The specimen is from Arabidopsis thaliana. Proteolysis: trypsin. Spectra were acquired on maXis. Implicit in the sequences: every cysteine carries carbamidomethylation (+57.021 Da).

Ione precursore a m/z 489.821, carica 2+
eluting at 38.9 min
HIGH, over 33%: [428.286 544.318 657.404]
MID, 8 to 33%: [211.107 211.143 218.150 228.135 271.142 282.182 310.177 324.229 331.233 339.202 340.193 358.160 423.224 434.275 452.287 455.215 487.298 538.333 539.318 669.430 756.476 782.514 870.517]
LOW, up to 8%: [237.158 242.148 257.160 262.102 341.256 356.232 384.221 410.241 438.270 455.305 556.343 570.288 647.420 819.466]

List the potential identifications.
VPILQPLAK, 0.99

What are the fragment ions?
  428.286 y4
  452.287 PILQ internal
  282.182 PLA internal
  669.430 y6
  539.318 y5-NH3
  218.150 y2
  782.514 y7
  339.202 LQP internal
  331.233 y3
  324.229 PIL internal
  410.241 QPLA internal
  556.343 y5

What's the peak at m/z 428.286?
m/z 428.286 is due to y4, that is, the last 4 residues (PLAK), charge 1+.

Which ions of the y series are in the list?
y2, y3, y4, y5, y6 and y7.

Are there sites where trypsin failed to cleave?
No.